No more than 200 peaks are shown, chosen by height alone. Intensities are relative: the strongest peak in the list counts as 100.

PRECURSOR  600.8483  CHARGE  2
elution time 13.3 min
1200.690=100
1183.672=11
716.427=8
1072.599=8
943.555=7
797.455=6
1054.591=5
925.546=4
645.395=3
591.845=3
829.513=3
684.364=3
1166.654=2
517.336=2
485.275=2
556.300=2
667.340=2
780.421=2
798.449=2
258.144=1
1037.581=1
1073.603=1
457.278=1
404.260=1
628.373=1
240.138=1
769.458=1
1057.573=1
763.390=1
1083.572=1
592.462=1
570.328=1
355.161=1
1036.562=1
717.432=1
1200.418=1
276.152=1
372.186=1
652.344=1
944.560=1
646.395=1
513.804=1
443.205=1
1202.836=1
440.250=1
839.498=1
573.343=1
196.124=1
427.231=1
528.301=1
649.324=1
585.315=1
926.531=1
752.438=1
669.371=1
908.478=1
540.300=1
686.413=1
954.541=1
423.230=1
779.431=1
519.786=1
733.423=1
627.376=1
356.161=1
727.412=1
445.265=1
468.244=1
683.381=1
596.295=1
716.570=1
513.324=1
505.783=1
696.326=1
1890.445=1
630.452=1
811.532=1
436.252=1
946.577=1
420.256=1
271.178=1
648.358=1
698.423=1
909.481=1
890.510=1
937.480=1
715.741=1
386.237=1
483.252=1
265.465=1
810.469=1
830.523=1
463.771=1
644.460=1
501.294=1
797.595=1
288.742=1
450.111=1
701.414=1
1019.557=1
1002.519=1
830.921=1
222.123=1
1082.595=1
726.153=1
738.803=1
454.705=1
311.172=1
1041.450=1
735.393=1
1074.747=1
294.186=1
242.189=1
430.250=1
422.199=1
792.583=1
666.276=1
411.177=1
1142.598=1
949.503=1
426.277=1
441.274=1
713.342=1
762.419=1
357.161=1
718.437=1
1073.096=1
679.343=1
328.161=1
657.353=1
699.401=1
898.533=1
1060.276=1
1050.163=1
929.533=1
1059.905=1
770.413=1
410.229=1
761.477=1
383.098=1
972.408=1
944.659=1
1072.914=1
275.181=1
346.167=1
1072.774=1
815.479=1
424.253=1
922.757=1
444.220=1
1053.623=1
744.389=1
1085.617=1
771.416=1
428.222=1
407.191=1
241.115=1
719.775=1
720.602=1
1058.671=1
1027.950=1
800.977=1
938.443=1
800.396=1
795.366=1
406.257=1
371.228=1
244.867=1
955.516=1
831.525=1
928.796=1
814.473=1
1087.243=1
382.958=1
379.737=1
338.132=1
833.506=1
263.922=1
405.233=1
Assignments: {"276.152": "y2 +EK", "517.336": "y4 +LK", "645.395": "y5 +Q", "716.427": "y6 +A", "829.513": "y7 +I", "943.555": "y8 +N", "1072.599": "y9 +E", "258.144": "b2 +KE", "372.186": "b3 +N", "485.275": "b4 +I", "556.300": "b5 +A", "684.364": "b6 +Q", "797.455": "b7 +L", "925.546": "b8 +K", "1054.591": "b9 +E", "386.237": "y3-H2O", "627.376": "y5-H2O", "628.373": "y5-NH3", "698.423": "y6-H2O", "699.401": "y6-NH3", "406.257": "y7-H2O++", "926.531": "y8-NH3", "463.771": "y8-NH3++", "240.138": "b2-H2O", "241.115": "b2-NH3", "355.161": "b3-NH3", "468.244": "b4-NH3", "667.340": "b6-NH3", "779.431": "b7-H2O", "780.421": "b7-NH3", "1036.562": "b9-H2O", "1037.581": "b9-NH3", "457.278": "a4", "769.458": "a7", "591.845": "precursor-H2O++", "1200.690": "precursor", "371.228": "int LKE", "427.231": "int NIAQ", "356.161": "b3-NH3 13C", "357.161": "b3-NH3 13C2", "646.395": "y5 13C", "717.432": "y6 13C", "718.437": "y6 13C2", "830.523": "y7 13C", "831.525": "y7 13C2", "944.560": "y8 13C"}
Proposed sequence: KENIAQLKEK - secure, 99%
Modified residues: none
Molecular formula: C52H93N15O17
Error: -4.4 ppm
Intensity explained: 80%
Cleavages seen: 9 of 9
From protein: Guanylate-binding protein 6 (GBP6, Q6ZN66)
Location: 524-533
Neutral mass: 1199.682 Da
Order taken from the database: none

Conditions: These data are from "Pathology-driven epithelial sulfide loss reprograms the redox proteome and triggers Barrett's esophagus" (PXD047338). The sample was taken from Homo sapiens. Experimental condition: material: esophageal biopsy. Digestion protease: trypsin. Run on timsTOF Pro 2.